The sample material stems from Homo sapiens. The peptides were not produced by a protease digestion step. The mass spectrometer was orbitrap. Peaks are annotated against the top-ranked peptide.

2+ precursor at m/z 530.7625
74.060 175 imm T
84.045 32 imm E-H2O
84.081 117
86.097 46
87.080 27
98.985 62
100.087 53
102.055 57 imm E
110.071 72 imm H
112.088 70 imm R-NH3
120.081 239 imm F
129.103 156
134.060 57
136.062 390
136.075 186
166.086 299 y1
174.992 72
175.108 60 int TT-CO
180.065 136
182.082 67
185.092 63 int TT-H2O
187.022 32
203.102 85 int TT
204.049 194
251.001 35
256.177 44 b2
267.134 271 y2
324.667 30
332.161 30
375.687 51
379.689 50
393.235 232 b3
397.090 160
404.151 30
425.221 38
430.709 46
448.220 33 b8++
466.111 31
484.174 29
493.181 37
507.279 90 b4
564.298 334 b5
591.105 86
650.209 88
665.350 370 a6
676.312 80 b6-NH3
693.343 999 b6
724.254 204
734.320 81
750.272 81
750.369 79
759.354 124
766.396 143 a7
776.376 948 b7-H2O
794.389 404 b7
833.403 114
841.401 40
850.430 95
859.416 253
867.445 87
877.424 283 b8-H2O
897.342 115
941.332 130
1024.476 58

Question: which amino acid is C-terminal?
That is phenylalanine (F).

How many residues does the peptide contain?
Length: 9 residues.

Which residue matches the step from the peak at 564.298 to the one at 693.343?
That is a gap of 129.045, so it matches glutamate (E) (residue mass 129.043).

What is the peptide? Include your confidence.
RVHNGETTF
Certainty: confident, 99%